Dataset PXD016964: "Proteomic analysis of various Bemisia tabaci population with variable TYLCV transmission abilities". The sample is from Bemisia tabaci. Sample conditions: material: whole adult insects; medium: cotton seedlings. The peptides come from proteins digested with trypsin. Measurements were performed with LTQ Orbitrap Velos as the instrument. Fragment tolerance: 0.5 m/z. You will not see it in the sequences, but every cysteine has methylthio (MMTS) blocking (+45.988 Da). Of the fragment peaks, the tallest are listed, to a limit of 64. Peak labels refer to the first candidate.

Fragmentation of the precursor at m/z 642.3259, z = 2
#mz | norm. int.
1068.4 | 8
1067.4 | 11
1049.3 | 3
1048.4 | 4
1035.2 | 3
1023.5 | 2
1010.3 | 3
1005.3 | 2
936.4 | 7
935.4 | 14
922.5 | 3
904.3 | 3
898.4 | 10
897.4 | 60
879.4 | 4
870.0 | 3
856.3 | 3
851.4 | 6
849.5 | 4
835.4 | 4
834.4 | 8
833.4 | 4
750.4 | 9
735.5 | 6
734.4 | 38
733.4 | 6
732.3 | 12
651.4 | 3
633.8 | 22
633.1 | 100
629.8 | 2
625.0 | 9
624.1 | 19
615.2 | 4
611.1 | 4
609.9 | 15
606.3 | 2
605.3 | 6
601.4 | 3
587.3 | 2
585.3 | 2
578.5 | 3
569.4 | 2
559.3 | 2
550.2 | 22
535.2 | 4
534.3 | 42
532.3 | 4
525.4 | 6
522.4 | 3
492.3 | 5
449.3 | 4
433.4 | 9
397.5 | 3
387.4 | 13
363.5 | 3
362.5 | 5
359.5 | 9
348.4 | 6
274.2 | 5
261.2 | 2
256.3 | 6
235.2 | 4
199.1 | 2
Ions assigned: y2 +NK 261.2, y4 +AT 433.4, y5 +T 534.3, y7 +TV 734.4, y8 +Y 897.4, y10 +GL 1067.4, b3 +DTG 274.2, b4 +L 387.4, b5 +Y 550.2, b6 +T 651.4, b7 +V 750.4, b8 +T 851.4, b9 +A 922.5, b10 +T 1023.5, y8-18 879.4, b2-18 199.1, b5-18 532.3, b7-18 732.3, b8-18 833.4, a5 522.4, y5 13C 535.2, b7-18 13C 733.4, y7 13C 735.5, y8 13C 898.4, y10 13C 1068.4
Best match: DTGLYTVTATNK
Chance of being right: 99%
Formula: C55H90N14O21 | Theoretical neutral mass: 1282.6405 Da | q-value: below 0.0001 | Source protein: Uncharacterized protein (BEMITA_LOCUS10846, A0A9P0AKB1) | Stretches of unproven order: D1-T2, N11-K12